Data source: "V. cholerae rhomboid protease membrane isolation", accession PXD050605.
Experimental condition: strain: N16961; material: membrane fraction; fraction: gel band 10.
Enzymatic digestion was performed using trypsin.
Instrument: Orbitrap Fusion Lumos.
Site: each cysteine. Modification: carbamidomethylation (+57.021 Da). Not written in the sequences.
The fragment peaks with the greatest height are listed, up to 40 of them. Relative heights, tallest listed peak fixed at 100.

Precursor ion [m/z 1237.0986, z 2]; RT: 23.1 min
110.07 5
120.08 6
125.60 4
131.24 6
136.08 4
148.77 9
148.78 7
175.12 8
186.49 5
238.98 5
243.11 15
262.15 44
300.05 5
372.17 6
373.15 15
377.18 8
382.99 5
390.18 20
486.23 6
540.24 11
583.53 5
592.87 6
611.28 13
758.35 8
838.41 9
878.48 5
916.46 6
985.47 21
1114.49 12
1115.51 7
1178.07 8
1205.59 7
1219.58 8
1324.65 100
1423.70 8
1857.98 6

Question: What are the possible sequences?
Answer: QNFITNGM(+15.99)QVPLEFNLAYDSR
Reliability: 0.99
Close rivals: none found

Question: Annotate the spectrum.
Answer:
120.08 → Imm-F
136.08 → Imm-Y
175.12 → y1
243.11 → b2
262.15 → y2
372.17 → b3-H2O
373.15 → b3-NH3
377.18 → y3
390.18 → b3
540.24 → y4
611.28 → y5
758.35 → b7-NH3
838.41 → y7
985.47 → y8
1324.65 → y11

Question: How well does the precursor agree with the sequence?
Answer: The calculated value is m/z 1237.0945, and the resulting error is +3.3 ppm.

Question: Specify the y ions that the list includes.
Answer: y1, y2, y3, y4, y5, y7, y8 and y11.